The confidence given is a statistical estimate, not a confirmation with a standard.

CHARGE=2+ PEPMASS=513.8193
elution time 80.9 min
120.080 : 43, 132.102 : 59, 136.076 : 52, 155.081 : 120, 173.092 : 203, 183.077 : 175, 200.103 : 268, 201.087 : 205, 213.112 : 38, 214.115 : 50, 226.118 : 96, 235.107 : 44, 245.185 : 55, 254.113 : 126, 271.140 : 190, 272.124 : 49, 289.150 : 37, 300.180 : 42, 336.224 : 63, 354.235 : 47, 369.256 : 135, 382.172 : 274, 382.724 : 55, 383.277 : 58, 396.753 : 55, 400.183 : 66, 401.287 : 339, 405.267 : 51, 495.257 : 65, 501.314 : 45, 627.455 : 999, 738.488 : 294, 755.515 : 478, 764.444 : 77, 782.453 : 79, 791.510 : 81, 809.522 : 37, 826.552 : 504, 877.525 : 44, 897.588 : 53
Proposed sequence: EAAQILRLL [99%]
Chemical formula: C46H83N13O13; Calculated mass: 1025.6233 Da; Precursor mass error: +0.7 ppm; Bonds covered: 7 of 8; Protein: RNA transcription, translation and transport factor protein (RTRAF, Q9Y224); Organism: Homo sapiens; Measured neutral mass: 1025.624 Da; Order taken from the database: none
Ions assigned:
627.455: y5
826.552: y7
755.515: y6
401.287: y3
738.488: y6-NH3
382.172: b4-H2O
200.103: internal AQ
201.087: b2
173.092: a2
271.140: internal AAQ
183.077: b2-H2O
254.113: b3-H2O
782.453: b7
764.444: b7-H2O
400.183: b4
495.257: b5-H2O
132.102: y1
383.277: y3-H2O
245.185: y2
382.724: b7-H2O++
897.588: y8
405.267: y7-NH3++
272.124: b3
877.525: b8-H2O
809.522: y7-NH3

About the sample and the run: This one is from Homo sapiens. Undigested sample; no protease applied. Acquisition details: instrument Orbitrap Fusion Lumos, fragmentation HCD.